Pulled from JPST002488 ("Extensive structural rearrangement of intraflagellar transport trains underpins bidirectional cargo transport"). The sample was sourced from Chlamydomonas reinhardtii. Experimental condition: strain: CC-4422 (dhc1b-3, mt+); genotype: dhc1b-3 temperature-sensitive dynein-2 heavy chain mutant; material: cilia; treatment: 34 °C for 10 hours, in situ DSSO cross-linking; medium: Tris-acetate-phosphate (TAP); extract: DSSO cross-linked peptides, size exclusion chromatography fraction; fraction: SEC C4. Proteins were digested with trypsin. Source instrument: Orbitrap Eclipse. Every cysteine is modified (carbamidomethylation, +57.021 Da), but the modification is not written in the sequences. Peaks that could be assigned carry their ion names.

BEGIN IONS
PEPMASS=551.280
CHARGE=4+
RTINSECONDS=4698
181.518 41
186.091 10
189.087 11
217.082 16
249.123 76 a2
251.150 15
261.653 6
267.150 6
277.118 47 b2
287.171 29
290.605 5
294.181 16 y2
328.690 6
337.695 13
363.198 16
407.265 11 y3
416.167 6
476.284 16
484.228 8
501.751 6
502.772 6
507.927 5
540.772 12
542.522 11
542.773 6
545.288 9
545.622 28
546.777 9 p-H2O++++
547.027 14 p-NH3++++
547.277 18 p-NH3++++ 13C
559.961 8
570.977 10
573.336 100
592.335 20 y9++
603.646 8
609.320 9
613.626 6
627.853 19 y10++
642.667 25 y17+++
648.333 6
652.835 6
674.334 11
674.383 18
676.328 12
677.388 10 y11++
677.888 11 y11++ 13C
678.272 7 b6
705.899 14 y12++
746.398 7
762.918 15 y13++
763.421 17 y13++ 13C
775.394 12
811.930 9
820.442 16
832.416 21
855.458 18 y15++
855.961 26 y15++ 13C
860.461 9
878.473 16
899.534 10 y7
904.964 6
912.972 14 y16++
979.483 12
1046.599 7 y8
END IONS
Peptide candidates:
  FETDANNGVAHFLEHILFK (99%)
Bonds covered: 12 of 18
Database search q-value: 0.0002
Order taken from the database: F1-E2, A5-N6, L13-I16, F18-K19